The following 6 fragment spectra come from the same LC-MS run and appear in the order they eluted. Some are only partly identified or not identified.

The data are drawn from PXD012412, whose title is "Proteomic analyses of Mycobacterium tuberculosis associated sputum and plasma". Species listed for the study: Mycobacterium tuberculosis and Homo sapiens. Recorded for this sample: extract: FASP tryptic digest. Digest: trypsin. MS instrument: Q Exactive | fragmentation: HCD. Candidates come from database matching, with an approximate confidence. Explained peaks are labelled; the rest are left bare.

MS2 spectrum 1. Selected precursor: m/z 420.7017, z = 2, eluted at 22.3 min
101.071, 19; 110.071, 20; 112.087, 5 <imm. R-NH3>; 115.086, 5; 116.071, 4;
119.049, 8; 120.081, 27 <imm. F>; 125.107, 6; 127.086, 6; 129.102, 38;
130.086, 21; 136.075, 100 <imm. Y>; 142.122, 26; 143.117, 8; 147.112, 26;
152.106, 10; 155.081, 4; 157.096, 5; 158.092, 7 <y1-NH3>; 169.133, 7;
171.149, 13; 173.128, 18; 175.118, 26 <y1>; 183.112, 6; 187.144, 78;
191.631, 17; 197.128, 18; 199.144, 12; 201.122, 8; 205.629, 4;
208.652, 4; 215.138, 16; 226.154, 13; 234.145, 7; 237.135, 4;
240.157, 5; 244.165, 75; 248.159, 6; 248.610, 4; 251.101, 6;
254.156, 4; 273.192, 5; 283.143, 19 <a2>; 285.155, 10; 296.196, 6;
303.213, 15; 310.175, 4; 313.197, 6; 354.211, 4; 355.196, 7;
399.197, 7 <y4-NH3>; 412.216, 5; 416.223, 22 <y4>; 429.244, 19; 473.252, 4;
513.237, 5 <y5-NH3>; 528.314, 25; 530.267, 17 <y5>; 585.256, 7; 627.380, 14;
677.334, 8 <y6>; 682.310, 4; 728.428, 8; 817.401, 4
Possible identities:
- YFNPGSR: 0.85
- another sequence or form: 0.15

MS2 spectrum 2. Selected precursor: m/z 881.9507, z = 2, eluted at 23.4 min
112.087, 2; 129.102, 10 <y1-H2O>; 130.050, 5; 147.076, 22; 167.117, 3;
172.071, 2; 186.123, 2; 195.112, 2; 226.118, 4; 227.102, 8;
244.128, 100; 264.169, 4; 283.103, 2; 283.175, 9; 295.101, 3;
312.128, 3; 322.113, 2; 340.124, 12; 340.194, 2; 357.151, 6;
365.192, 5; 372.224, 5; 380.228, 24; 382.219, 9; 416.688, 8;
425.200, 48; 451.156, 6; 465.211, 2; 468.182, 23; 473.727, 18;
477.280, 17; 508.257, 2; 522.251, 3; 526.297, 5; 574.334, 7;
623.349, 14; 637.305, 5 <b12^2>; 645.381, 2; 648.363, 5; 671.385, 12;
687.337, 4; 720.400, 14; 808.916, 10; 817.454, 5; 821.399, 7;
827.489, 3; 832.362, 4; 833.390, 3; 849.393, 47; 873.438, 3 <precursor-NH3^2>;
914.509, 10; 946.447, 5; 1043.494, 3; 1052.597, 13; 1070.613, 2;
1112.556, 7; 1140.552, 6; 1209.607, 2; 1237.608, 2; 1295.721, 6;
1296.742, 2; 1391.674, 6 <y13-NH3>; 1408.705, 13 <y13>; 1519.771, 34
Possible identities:
- KQ(deam)PPPPESGPEQSKQK: 0.35
- another sequence or form: 0.65

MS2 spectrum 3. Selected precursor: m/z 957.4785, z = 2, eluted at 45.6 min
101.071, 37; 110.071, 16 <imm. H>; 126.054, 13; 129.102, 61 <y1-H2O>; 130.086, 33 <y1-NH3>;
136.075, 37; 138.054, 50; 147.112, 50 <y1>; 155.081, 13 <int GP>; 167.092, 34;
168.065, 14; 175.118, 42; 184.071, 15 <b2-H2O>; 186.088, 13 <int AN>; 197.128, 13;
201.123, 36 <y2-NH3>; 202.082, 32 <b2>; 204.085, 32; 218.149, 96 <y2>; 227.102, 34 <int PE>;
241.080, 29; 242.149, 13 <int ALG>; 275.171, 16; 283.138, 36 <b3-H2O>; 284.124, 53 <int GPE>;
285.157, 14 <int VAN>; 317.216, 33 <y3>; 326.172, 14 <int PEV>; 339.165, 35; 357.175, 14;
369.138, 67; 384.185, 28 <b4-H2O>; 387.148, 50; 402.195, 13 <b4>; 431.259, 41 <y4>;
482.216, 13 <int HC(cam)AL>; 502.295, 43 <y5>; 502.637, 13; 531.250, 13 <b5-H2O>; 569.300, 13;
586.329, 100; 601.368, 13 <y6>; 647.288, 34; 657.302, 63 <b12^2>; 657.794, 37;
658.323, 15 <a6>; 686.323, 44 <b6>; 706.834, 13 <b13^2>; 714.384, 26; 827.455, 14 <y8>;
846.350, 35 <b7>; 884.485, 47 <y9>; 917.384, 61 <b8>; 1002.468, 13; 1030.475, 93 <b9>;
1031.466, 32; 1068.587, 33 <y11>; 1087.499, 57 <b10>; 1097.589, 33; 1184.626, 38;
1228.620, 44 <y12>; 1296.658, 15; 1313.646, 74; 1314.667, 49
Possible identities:
- (cam)-GSVTFHC(cam)ALGPEVANVAK: 0.70
- another sequence or form: 0.30

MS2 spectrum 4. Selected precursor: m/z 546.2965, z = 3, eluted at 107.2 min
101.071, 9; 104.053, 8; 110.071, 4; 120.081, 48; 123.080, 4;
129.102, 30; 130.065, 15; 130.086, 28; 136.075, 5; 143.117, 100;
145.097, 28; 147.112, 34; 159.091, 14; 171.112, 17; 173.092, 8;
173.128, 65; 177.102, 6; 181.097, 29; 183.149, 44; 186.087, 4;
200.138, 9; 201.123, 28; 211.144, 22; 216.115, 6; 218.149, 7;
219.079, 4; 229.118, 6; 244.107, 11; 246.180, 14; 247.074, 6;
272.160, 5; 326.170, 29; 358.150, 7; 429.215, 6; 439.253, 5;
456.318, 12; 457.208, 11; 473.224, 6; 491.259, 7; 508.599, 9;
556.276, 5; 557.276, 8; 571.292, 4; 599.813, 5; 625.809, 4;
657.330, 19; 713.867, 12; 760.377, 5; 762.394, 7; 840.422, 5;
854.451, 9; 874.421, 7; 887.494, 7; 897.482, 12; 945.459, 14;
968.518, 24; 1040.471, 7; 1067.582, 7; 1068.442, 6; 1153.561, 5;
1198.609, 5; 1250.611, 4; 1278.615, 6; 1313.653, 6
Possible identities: no confident match

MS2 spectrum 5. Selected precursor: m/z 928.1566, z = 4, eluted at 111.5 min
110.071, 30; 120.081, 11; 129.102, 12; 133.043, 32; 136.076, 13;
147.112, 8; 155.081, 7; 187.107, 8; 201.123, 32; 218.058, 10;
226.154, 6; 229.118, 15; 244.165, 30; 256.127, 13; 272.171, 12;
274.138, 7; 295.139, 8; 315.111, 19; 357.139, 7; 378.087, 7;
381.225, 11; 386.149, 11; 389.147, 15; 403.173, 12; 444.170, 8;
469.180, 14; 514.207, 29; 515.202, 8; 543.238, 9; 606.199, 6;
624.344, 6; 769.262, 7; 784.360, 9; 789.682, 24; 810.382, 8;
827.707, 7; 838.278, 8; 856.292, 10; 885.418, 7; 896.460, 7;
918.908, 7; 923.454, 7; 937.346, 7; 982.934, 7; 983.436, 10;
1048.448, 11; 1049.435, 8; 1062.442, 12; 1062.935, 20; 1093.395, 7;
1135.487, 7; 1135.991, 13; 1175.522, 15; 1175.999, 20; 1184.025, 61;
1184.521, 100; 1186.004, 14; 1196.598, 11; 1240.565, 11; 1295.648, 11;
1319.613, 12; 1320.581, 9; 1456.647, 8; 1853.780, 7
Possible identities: no peptide assigned

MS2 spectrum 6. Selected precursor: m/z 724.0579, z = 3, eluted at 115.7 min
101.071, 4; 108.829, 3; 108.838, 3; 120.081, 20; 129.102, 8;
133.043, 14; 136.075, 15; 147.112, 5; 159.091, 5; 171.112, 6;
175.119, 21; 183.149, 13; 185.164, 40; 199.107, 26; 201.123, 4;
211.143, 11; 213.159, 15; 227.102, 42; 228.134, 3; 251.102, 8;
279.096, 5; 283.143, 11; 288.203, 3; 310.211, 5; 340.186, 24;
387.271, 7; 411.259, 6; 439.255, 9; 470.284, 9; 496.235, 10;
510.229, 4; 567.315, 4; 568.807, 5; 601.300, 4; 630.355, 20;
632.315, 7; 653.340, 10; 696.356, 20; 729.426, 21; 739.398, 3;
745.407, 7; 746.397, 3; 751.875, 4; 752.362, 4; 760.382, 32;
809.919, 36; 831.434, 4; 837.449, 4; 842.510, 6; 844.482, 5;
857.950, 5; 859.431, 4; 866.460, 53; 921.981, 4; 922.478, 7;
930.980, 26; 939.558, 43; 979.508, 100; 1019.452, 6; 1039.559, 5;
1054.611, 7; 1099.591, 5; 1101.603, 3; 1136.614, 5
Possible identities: no confident match